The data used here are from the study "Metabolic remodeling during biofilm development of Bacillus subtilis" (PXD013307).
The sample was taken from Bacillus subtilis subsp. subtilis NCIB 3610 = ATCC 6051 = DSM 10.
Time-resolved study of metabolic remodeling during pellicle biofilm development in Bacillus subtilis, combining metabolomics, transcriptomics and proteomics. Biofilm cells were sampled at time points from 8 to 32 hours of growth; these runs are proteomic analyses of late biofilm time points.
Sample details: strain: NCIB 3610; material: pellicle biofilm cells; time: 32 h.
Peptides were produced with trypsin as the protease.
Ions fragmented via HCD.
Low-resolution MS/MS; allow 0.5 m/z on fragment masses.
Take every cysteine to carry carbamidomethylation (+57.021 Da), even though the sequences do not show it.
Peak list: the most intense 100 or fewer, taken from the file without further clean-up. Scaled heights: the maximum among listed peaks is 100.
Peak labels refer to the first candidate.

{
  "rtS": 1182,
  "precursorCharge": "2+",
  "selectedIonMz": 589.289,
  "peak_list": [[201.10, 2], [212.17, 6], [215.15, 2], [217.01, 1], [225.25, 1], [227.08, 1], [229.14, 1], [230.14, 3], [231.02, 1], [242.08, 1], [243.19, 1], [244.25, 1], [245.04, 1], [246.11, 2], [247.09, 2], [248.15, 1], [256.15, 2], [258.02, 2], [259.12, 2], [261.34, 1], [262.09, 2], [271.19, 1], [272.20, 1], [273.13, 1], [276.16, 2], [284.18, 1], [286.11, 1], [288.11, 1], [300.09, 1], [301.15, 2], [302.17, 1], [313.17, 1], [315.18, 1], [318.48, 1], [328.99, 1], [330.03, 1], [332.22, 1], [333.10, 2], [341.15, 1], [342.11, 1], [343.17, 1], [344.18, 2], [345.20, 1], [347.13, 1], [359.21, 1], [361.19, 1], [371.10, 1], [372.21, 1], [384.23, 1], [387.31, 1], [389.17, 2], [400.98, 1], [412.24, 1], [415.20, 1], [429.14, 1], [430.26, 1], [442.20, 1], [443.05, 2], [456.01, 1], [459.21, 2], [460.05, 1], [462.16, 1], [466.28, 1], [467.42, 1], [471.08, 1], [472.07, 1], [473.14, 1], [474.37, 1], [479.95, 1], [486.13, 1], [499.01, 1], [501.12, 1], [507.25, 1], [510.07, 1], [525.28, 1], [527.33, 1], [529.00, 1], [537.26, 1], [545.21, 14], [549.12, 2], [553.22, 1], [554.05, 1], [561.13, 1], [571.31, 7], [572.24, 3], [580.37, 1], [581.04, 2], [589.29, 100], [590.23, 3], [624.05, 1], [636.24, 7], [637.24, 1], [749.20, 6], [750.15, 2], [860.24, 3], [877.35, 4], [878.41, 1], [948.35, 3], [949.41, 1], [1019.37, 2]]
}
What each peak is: 262.09 is y2; 333.10 is y3; 462.16 is y4; 549.12 is y5; 636.24 is y6; 749.20 is y7; 877.35 is y8; 948.35 is y9; 1019.37 is y10; 230.14 is b3; 301.15 is b4; 429.14 is b5; 315.18 is y3-H2O; 212.17 is b3-H2O; 412.24 is b5-NH3; 525.28 is b6-NH3; 273.13 is a4; 545.21 is y11-H2O++ or y11-NH3++; 580.37 is parent-H2O++; 637.24 is y6 isotope; 750.15 is y7 isotope; 878.41 is y8 isotope; 949.41 is y9 isotope
Likeliest peptide: ASAAQLSSEADK, 0.99
PTMs: none | Backbone bonds with an ion: 9 of 11 | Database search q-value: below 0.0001 | Protein's organism: Bacillus subtilis | Observed mass: 1176.563 Da | Order taken from the database: A1-S2, D11-K12